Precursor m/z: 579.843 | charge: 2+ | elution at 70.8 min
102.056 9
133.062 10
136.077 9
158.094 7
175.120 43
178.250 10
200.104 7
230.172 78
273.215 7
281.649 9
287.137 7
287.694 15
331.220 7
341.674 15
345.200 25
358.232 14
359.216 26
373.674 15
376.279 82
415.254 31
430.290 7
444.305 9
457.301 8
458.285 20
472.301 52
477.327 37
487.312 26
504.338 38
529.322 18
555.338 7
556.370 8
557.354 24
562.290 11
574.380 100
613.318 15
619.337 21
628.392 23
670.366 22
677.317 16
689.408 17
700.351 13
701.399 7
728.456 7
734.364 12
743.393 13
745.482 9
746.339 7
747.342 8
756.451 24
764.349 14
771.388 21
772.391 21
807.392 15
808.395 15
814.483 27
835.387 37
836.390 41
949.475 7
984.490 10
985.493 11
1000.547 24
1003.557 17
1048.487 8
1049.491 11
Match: [TMT6plex]-DIVAQVER
Conf.: high, 99%
Modified residues: a TMT 6/10/11-plex tag on the N-terminus
Monoisotopic mass: 1157.6607 Da
Intensity explained: 24%
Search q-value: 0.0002
Species: Desulfitobacterium hafniense
Precursor neutral mass: 1157.671 Da
Residues the ladder does not order: V6-E7
Marked peaks: immonium E at 102.056 | y(1)-17 at 158.094 | y(1) at 175.120 | whole tag at 230.172 | y(2)-17 at 287.137 | b(1) at 345.200 | a(2) at 430.290 | b(2) at 458.285 | b(3) at 557.354 | b(4) at 628.392 | y(6) at 701.399 | a(5) at 728.456 | b(5) at 756.451 | y(7) at 814.483

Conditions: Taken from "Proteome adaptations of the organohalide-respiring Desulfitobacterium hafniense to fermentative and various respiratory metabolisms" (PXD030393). Sample origin: Desulfitobacterium hafniense DCB-2. Proteins were subjected to digestion with trypsin. MS/MS on Orbitrap Fusion Lumos, fragmentation by HCD.